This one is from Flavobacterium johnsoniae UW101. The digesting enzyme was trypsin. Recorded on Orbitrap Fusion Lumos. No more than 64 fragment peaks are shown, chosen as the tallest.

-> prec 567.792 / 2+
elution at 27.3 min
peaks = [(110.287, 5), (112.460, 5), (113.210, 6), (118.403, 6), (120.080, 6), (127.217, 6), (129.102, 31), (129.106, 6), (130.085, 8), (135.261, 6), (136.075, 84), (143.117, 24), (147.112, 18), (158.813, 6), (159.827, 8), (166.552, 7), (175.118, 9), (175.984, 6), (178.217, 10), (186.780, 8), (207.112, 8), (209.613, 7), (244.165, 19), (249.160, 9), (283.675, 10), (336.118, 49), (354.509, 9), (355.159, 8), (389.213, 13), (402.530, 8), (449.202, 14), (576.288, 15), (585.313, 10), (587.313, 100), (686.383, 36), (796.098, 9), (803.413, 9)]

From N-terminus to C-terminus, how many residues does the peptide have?
Peptide length = 10 residues.

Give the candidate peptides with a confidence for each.
  GDYIVPTNQK - 99%

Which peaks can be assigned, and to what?
147.112 is y1, 389.213 is y3, 587.313 is y5, 686.383 is y6, 336.118 is b3, 449.202 is b4, 129.102 is y1-H2O, 130.085 is y1-NH3, 136.075 is imm. Y

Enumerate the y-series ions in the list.
y1, y3, y5 and y6.

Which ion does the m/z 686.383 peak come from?
m/z 686.383 is y6: the last 6 residues (VPTNQK), charge 1+.

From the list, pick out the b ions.
b3 and b4.

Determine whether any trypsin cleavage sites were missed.
No site was missed.